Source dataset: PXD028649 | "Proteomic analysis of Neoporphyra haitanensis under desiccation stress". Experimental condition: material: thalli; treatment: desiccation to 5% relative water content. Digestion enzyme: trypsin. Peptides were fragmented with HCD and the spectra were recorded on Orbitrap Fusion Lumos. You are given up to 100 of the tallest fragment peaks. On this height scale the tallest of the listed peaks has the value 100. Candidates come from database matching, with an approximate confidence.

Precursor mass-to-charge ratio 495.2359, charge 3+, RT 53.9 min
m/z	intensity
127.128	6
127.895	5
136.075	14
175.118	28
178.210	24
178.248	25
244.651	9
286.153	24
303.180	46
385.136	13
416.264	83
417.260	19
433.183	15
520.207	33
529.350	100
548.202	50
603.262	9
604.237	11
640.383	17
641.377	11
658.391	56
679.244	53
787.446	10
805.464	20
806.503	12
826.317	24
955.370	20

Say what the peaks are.
175.118 (y(1)) | 303.180 (y(2)) | 416.264 (y(3)) | 529.350 (y(4)) | 658.391 (y(5)) | 805.464 (y(6)) | 385.136 (b(4)) | 548.202 (b(5)) | 679.244 (b(6)) | 826.317 (b(7)) | 955.370 (b(8)) | 286.153 (y(2)-NH3) | 640.383 (y(5)-H2O) | 787.446 (y(6)-H2O) | 520.207 (a(5)) | 136.075 (imm. Y)

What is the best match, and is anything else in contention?
DPDGYMFELIQR (confidence 99%)

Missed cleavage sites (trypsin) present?
No site was missed.

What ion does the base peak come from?
The ion y(4) gives the peak at m/z 529.350; it corresponds to the last 4 residues (LIQR), charge 1+.